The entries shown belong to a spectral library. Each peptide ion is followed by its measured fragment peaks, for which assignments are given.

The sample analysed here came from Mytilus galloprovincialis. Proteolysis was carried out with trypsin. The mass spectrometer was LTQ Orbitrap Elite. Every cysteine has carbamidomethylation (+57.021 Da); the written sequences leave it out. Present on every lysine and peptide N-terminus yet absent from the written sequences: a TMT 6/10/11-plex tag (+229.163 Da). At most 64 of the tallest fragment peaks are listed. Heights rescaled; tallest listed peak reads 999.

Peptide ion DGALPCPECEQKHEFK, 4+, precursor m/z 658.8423
110.072 / 73 <immonium H>
115.087 / 87
120.081 / 78 <immonium F>
132.142 / 38
136.076 / 69
175.119 / 68
199.109 / 47
212.103 / 71
227.103 / 41
230.096 / 95
230.171 / 613 <tag ion>
248.182 / 53
253.242 / 641
255.249 / 64
255.261 / 781
257.269 / 50
258.092 / 52
261.269 / 875
376.276 / 287 <y1+>
402.220 / 92 <b2+>
429.091 / 55
473.257 / 635 <b3+>
489.359 / 100
523.345 / 106 <y2+>
558.346 / 195 <a4+>
559.327 / 165
586.341 / 999 <b4+>
590.409 / 156
652.387 / 95 <y3+>
703.493 / 345
752.415 / 58
789.447 / 113 <y4+>
802.563 / 124
815.429 / 89 <a6+>
829.419 / 75
831.484 / 41
837.375 / 45
843.422 / 170 <b6+>
895.088 / 46
944.444 / 46
990.631 / 87
1023.715 / 41
1041.498 / 177
1067.159 / 40
1105.681 / 52
1159.675 / 58
1166.718 / 44
1315.783 / 223
1329.781 / 39
1356.755 / 39
1406.698 / 115
1463.434 / 38
1631.828 / 63
1632.798 / 92
1634.815 / 76
1636.803 / 49
1660.802 / 69
1662.797 / 48
1676.346 / 52
1701.226 / 40
1726.521 / 49
1748.947 / 42
1781.065 / 109
1970.516 / 46
Estimated confidence: very high, 99%

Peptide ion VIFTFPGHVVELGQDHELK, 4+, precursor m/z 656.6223
110.071 / 999 <immonium H>
120.081 / 589 <immonium F>
159.092 / 83
167.092 / 46 <int GH-CO>
171.150 / 60 <int VV-CO>
175.119 / 39
195.088 / 90 <int GH>
199.144 / 51 <int VV>
209.140 / 99 <int HV-CO>
215.139 / 30
229.118 / 52 <int VE>
230.171 / 310 <tag ion>
237.134 / 64 <int HV>
249.123 / 37 <int FT>
253.242 / 235
255.248 / 41
255.262 / 280
257.256 / 292
259.275 / 340
261.269 / 381
264.146 / 83
267.109 / 33 <int HE>
292.141 / 144 <int PGH>
294.157 / 60 <int GHV>
301.244 / 80 <a1+>
328.187 / 32 <int VVE>
329.239 / 201 <b1+>
376.277 / 303 <y1+>
391.208 / 37 <int PGHV>
442.324 / 239 <b2+>
489.361 / 353 <y2+>
589.392 / 375 <b3+>
618.403 / 372 <y3+>
646.412 / 40
662.441 / 40 <a4+>
672.430 / 191 <b4-H2O+>
680.300 / 47
690.440 / 544 <b4+>
696.330 / 42
751.374 / 29
755.463 / 211 <y4+>
779.362 / 34
793.482 / 29
797.385 / 98
809.511 / 124 <a5+>
819.497 / 113 <b5-H2O+>
837.445 / 106
837.506 / 333 <b5+>
870.491 / 92 <y5+>
878.429 / 41
963.591 / 35 <a7+>
983.459 / 143
991.583 / 423 <b7+>
998.543 / 47 <y6+>
1055.570 / 120 <y7+>
1063.606 / 41
1165.562 / 69
1168.645 / 50 <y8+>
1279.677 / 29 <y9-H2O+>
1297.691 / 70 <y9+>
1298.676 / 51
1396.735 / 41
1397.761 / 36
4608.594 / 71
Estimated confidence: very high, 99%

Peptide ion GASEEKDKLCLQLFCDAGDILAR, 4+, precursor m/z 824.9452
110.071 / 105
120.081 / 115 <immonium F>
136.076 / 59
175.119 / 261 <y1+>
229.129 / 58 <y2-NH3+>
230.170 / 384 <tag ion>
246.156 / 53 <y2+>
253.242 / 554
255.249 / 66
257.255 / 776
259.275 / 999
276.065 / 41 <int CD>
342.215 / 42 <y3-NH3+>
349.304 / 38
358.229 / 40 <b2+>
376.276 / 68
472.324 / 457 <y4+>
519.150 / 40
574.304 / 62 <b4+>
629.346 / 45
644.372 / 140 <y6+>
674.390 / 42
703.345 / 40 <b5+>
715.410 / 620 <y7+>
717.472 / 50
720.750 / 56 <b13+++>
830.436 / 253 <y8+>
861.792 / 39
946.014 / 103
960.549 / 40
990.467 / 547 <y9+>
1002.559 / 71
1010.079 / 43
1017.511 / 38
1018.505 / 79
1047.210 / 43
1137.536 / 637 <y10+>
1175.627 / 150 <b7+>
1250.621 / 342 <y11+>
1361.656 / 62 <y12-NH3+>
1378.672 / 161 <y12+>
1492.762 / 140
1651.784 / 119 <y14+>
1733.977 / 62
1761.974 / 85
1805.991 / 67 <b10+>
1889.016 / 99
1891.097 / 47
1975.101 / 53
2018.156 / 66
2047.149 / 455 <b12+>
2122.146 / 55 <y16+>
2161.235 / 50
2425.227 / 69
2668.328 / 86
2807.421 / 49 <b19-H2O+>
2825.439 / 90 <b19+>
2911.457 / 76
2965.459 / 91
2981.504 / 84
2982.498 / 324
2985.511 / 83
3122.598 / 101
3140.642 / 270
Estimated confidence: very high, 99%